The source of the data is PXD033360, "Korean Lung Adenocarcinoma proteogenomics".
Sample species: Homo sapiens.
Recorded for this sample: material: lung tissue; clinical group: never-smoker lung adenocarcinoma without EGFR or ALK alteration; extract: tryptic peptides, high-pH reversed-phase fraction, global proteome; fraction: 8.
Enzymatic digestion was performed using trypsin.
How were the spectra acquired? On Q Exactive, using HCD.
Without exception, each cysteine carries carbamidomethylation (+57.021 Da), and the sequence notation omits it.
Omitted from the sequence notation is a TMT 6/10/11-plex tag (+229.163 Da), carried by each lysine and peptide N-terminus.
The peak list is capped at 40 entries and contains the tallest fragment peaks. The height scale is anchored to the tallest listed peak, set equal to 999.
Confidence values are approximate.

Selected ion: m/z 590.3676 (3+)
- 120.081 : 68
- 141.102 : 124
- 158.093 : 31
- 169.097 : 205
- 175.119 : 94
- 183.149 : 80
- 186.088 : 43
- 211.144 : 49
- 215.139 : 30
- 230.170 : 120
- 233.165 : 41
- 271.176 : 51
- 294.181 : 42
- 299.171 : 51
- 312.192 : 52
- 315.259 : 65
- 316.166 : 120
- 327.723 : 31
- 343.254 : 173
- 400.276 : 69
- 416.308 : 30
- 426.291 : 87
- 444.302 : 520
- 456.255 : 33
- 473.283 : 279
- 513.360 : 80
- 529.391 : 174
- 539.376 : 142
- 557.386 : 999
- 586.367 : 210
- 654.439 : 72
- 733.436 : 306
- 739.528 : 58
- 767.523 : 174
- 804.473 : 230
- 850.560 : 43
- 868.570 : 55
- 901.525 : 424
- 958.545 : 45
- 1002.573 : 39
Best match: ITIPITPAFLGQLR (0.99)
Calculated monoisotopic mass: 1768.0814 Da
Precursor mass error: -0.2 ppm
Explained intensity: 95%
Source protein: Sterile alpha motif domain-containing protein 9 (SAMD9, Q5K651)
Measured neutral mass: 1768.081 Da
Peak assignments:
- 120.081 : 68 [F immonium]
- 141.102 : 124 [int(PA-CO)]
- 158.093 : 31 [y(1)-NH3]
- 169.097 : 205 [int(PA)]
- 175.119 : 94 [y(1)]
- 183.149 : 80 [int(IP-CO)]
- 186.088 : 43 [int(GQ)]
- 211.144 : 49 [int(IP)]
- 215.139 : 30 [int(TI)]
- 230.170 : 120 [cleaved tag]
- 233.165 : 41 [unassigned]
- 271.176 : 51 [y(2)-NH3]
- 294.181 : 42 [int(TIP-H2O)]
- 299.171 : 51 [int(LGQ)]
- 312.192 : 52 [int(TIP)]
- 315.259 : 65 [a(1)]
- 316.166 : 120 [int(PAF)]
- 327.723 : 31 [unassigned]
- 343.254 : 173 [b(1)]
- 400.276 : 69 [unassigned]
- 416.308 : 30 [a(2)]
- 426.291 : 87 [b(2)-H2O]
- 444.302 : 520 [b(2)]
- 456.255 : 33 [y(4)-NH3]
- 473.283 : 279 [y(4)]
- 513.360 : 80 [unassigned]
- 529.391 : 174 [a(3)]
- 539.376 : 142 [b(3)-H2O]
- 557.386 : 999 [b(3)]
- 586.367 : 210 [y(5)]
- 654.439 : 72 [b(4)]
- 733.436 : 306 [y(6)]
- 739.528 : 58 [a(5)]
- 767.523 : 174 [b(5)]
- 804.473 : 230 [y(7)]
- 850.560 : 43 [b(6)-H2O]
- 868.570 : 55 [b(6)]
- 901.525 : 424 [y(8)]
- 958.545 : 45 [unassigned]
- 1002.573 : 39 [y(9)]